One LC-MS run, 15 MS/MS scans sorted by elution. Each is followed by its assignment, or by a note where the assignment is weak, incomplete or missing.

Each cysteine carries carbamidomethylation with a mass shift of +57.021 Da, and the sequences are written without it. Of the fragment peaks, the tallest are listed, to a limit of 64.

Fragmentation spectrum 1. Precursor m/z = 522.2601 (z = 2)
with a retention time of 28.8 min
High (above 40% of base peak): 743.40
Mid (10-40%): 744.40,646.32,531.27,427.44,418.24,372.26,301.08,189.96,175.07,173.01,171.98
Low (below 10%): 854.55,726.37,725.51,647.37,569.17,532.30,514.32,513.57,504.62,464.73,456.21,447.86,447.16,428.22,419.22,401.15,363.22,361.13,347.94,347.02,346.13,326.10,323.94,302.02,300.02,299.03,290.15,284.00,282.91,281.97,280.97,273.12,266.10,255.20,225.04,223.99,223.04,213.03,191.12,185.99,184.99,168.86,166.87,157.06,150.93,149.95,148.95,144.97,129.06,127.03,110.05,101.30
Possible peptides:
1. DGQPDLKDR | near certain, 99%
Marked peaks: 175.07 y1 +R, 290.15 y2 +D, 418.24 y3 +K, 531.27 y4 +L, 266.10 y4^2, 646.32 y5 +D, 743.40 y6 +P, 372.26 y6^2, 173.01 b2 +DG, 301.08 b3 +Q, 157.06 y1-18, 401.15 y3-17, 427.44 y7-18^2, 144.97 a2, 419.22 y3 isotope, 532.30 y4 isotope, 647.37 y5 isotope, 744.40 y6 isotope

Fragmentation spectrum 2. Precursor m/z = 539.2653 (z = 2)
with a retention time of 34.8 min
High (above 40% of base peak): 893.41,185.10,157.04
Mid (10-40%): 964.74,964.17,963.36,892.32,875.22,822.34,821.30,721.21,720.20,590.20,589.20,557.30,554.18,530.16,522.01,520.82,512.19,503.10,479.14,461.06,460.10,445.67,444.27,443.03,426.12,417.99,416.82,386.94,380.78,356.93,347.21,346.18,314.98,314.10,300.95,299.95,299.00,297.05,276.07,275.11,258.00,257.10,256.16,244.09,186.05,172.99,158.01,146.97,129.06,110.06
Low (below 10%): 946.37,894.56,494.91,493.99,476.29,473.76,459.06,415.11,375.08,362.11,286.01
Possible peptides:
1. IAATMEN(deam)AQK | very likely, 85%
2. IAATMENAQ(deam)K | long shot, 10%
Localization is not certain.
Marked peaks (top candidate): 146.97 y1 +K, 275.11 y2 +Q, 346.18 y3 +A, 721.21 y6 +MEN(deam), 822.34 y7 +T, 893.41 y8 +A, 185.10 b2 +IA, 256.16 b3 +A, 129.06 y1-18, 157.04 a2, 530.16 parent-18^2, 894.56 y8 isotope

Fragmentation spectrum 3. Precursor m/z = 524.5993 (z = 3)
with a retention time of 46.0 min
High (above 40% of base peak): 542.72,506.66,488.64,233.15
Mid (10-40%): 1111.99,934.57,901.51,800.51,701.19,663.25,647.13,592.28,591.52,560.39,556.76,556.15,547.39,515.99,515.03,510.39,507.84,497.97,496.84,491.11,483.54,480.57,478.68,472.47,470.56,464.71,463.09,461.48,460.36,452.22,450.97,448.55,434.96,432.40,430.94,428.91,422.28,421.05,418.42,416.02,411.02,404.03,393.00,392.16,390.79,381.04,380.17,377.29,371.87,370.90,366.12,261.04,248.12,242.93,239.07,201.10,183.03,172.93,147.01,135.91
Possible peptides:
1. FIEAPLTHHDYTK | near certain, 99%
Marked peaks: 147.01 y1 +K, 248.12 y2 +T, 663.25 y5 +HDY, 800.51 y6 +H, 901.51 y7 +T, 556.76 y9^2 +PL, 261.04 b2 +FI, 515.03 b9-18^2, 233.15 a2, 135.91 imm(Y)

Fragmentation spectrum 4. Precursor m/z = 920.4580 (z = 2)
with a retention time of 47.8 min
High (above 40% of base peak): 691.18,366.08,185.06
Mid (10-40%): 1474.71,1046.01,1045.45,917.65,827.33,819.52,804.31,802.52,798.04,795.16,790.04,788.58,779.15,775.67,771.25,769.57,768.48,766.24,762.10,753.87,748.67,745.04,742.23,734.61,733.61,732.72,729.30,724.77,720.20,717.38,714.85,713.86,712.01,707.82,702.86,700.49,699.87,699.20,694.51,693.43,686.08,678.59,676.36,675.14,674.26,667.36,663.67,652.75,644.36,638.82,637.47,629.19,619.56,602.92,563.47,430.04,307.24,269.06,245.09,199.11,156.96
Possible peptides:
1. ILQPHSQIGAPM(ox)ANPSY | toss-up, 45%
Marked peaks: 269.06 y2 +SY, 366.08 y3 +P, 795.16 y7, 676.36 b6, 804.31 b7 +Q, 1045.45 b10 +IGA, 1474.71 b14, 199.11 a2

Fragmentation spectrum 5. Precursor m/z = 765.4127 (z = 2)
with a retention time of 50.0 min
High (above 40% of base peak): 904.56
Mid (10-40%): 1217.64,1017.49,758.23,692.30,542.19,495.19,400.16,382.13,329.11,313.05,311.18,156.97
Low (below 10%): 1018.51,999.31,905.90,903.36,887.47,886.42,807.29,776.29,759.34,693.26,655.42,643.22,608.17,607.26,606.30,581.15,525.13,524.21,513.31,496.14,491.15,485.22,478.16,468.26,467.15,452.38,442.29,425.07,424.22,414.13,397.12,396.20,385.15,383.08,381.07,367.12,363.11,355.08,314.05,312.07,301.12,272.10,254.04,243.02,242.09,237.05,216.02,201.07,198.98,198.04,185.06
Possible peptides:
1. ALQSLIPNSN(deam)KTDK | very likely, 95%
Marked peaks: 363.11 y3 +TDK, 491.15 y4 +K, 606.30 y5 +N(deam), 693.26 y6 +S, 807.29 y7 +N, 904.56 y8 +P, 1017.49 y9 +I, 1217.64 y11 +SL, 185.06 b2 +AL, 313.05 b3 +Q, 400.16 b4 +S, 513.31 b5 +L, 692.30 b13^2, 886.42 y8-18, 382.13 b4-18, 495.19 b5-18, 156.97 a2, 485.22 a5, 1018.51 y9 isotope

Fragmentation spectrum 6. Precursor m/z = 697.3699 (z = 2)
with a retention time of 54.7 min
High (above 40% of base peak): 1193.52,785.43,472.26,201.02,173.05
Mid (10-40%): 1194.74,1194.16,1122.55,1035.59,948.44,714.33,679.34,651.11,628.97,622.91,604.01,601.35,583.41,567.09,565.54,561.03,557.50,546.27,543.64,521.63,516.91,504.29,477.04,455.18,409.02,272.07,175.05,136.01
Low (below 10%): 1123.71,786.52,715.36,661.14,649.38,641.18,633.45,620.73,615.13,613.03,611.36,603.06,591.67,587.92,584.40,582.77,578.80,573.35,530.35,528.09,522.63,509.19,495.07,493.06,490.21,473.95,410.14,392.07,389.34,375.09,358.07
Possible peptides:
1. EEVPQPILESPR | toss-up, 60%
2. VEYIQSTLTSPR | long shot, 5%
Another sequence also explains some of the peaks.
Marked peaks (top candidate): 175.05 y1 +R, 272.07 y2 +P, 601.35 y5 +LES, 714.33 y6 +I, 358.07 b3 +EEV, 455.18 b4 +P, 1035.59 b9, 1122.55 b10 +S, 583.41 b5 or y5-18, 715.36 y6 isotope, 1123.71 b10 isotope

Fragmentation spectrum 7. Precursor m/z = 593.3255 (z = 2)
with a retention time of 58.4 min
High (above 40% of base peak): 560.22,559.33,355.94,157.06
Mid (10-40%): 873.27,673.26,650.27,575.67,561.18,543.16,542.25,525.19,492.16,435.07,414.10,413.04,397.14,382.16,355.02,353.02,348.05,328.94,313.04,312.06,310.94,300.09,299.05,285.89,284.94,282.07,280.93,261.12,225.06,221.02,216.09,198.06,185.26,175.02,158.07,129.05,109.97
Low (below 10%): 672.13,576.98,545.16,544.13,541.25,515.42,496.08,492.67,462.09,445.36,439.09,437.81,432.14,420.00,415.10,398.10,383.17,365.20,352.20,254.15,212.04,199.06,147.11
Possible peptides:
1. ALQSLIPN(deam)SNK | likely, 75%
Marked peaks: 147.11 y1 +K, 261.12 y2 +N, 348.05 y3 +S, 560.22 y5 +PN(deam), 673.26 y6 +I, 873.27 y8 +SL, 185.26 b2 +AL, 129.05 y1-18, 542.25 y5-18, 382.16 b4-18, 157.06 a2, 284.94 a3, 561.18 y5 isotope

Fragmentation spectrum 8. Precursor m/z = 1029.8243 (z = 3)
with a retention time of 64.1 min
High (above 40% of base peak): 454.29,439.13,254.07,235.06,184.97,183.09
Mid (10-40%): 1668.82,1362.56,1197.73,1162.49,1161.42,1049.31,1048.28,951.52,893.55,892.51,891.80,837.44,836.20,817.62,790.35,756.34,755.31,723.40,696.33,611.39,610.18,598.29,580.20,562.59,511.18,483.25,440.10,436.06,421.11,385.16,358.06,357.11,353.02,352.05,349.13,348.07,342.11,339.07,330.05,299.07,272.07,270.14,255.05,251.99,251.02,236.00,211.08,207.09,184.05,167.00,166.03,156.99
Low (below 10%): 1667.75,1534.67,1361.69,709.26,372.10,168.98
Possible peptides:
1. SSPLPSYYSPATTTTTASLIGVHGSGDPHAD | very likely, 90%
Marked peaks: 342.11 y3 +HAD, 439.13 y4 +P, 755.31 y8, 1048.28 y11 +GVH, 1161.42 y12 +I, 1361.69 y14 +SL, 272.07 b3 +SSP, 385.16 b4 +L, 421.11 y4-18, 156.99 b2-18, 254.07 b3-18, 440.10 y4 isotope, 756.34 y8 isotope, 1049.31 y11 isotope

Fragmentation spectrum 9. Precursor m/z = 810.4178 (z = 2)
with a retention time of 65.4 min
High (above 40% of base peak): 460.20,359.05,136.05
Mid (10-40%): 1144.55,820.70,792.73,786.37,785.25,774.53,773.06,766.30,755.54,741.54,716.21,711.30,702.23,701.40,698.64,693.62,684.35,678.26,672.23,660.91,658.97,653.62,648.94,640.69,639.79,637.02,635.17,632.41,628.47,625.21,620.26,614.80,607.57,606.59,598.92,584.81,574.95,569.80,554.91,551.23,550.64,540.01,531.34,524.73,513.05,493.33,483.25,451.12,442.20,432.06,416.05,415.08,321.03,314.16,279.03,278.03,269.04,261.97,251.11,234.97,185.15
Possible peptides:
1. GGYAQSGLLAEITPDK | toss-up, 40%
Marked peaks: 261.97 y2 +DK, 359.05 y3 +P, 460.20 y4 +T, 702.23 y6 +EI, 278.03 b3 +GGY, 716.21 b8-18, 321.03 a4, 136.05 imm(Y)

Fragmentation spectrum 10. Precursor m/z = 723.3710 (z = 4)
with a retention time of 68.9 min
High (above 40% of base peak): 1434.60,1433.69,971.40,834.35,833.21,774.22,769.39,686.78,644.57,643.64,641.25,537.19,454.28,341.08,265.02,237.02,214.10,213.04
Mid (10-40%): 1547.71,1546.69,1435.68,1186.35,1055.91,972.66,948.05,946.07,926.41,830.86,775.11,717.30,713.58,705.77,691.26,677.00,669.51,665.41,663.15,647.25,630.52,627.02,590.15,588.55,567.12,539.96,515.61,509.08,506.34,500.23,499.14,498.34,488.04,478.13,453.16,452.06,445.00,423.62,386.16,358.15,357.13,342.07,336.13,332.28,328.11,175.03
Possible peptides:
1. TYAAAQGVQPDQIIFTDVAMKSEHIR via the M+1 peak | near certain, 99%
Marked peaks: 175.03 y1 +R, 213.04 y3^2 +HI, 641.25 y5 +SE, 769.39 y6 +K, 971.40 y8 +AM, 1433.69 y12, 717.30 y12^2, 1546.69 y13 +I, 774.22 y13^2, 830.86 y14^2 +I, 265.02 b2 +TY, 336.13 b3 +A, 478.13 b5 +AA, 663.15 b7 +QG, 332.28 b7^2, 237.02 a2, 1055.91 y18-17^2 or y18-18^2, 1434.60 y12 isotope, 1547.71 y13 isotope

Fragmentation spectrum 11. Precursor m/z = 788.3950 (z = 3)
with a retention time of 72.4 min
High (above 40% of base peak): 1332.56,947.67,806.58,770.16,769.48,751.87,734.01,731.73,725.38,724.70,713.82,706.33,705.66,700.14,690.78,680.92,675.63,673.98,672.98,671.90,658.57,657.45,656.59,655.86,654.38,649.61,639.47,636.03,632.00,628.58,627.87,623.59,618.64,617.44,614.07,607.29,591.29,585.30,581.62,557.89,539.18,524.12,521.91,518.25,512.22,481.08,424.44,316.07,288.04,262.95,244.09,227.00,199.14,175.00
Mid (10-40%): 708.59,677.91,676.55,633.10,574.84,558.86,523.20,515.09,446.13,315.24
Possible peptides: not identified

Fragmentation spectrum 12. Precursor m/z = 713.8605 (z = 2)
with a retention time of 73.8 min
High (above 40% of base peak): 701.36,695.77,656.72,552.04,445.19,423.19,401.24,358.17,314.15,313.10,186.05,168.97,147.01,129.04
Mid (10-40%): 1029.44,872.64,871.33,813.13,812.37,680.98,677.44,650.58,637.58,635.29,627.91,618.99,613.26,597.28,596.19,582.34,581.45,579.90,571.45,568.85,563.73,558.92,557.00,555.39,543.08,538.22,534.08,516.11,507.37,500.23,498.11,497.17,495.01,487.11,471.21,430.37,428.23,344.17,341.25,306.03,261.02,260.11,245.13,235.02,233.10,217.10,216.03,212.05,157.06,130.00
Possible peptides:
1. ASM(ox)LDEVIEYLK | very likely, 85%
Marked peaks: 147.01 y1 +K, 260.11 y2 +L, 423.19 y3 +Y, 552.04 y4 +E, 306.03 b3 +ASM(ox), 534.08 b5 +LD, 129.04 y1-18, 516.11 b5-18

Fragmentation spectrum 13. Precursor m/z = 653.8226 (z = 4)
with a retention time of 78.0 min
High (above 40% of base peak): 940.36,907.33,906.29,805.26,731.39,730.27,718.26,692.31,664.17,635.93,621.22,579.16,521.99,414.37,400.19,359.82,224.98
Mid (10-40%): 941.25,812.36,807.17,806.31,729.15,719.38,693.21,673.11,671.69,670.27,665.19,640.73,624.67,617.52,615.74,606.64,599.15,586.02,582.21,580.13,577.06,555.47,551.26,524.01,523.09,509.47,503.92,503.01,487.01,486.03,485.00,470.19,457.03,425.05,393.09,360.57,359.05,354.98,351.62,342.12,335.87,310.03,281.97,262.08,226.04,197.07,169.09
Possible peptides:
1. RSDYGLPEDKFIFACFNQLYK via the M+1 peak | near certain, 99%
Marked peaks: 310.03 y2 +YK, 551.26 y4 +QL, 812.36 y6 +FN, 640.73 y15^3, 359.05 b3 +RSD, 579.16 b5 +YG, 692.31 b6 +L, 730.27 b18^3, 580.13 b5 isotope, 693.21 b6 isotope

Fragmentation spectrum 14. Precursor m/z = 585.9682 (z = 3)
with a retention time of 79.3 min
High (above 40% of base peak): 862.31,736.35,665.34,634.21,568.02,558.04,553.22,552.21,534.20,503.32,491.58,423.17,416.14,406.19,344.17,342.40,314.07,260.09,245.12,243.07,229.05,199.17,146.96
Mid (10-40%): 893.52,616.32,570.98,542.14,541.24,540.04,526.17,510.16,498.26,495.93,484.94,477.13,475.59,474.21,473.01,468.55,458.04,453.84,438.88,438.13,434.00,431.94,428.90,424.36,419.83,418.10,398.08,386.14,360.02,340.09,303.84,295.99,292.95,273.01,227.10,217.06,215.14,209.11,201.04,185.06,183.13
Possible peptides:
1. TDKASMLDEVIEYLK via the M+1 peak | near certain, 99%
Marked peaks: 146.96 y1 +K, 260.09 y2 +L, 423.17 y3 +Y, 552.21 y4 +E, 665.34 y5 +I, 893.52 y7 +EV, 217.06 b2 +TD, 416.14 b4 +KA, 634.21 b6 +SM, 862.31 b8 +LD, 431.94 b8^2, 398.08 b4-18, 553.22 y4 isotope

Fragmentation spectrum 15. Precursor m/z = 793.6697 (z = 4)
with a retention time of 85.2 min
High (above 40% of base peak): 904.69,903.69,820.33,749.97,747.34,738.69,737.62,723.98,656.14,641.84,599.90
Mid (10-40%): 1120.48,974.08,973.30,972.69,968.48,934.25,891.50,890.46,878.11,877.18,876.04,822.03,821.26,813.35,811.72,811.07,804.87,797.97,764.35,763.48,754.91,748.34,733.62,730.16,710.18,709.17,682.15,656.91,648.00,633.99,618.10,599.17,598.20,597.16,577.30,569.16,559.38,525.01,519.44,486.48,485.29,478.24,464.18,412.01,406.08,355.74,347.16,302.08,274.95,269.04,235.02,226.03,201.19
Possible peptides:
1. VGLGHLVAKNEDEYVQLSVDLASDVTALSK via the M+1 peak | likely, 75%
2. VGLGHLVAKN(deam)EDEYVQLSVDLASDVTALSK | long shot, 10%
Deamidation and a 13C precursor both add about 1 Da.
Marked peaks (top candidate): 347.16 y3 +LSK, 519.44 y5 +TA, 820.33 y8 +SDV, 891.50 y9 +A, 904.69 y17^2, 464.18 b5, 577.30 b6 +L, 747.34 b8 +VA, 682.15 b13^2, 763.48 b14^2 +Y, 813.35 b15^2 or b23^3, 748.34 b8 isotope, 821.26 y8 isotope

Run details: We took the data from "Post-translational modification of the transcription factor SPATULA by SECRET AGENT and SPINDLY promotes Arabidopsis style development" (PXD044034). This one is from Arabidopsis thaliana. The sample: material: inflorescence. The proteins were cleaved with trypsin. MS/MS on Orbitrap Fusion, fragmentation by HCD. Fragment tolerance: 0.5 m/z.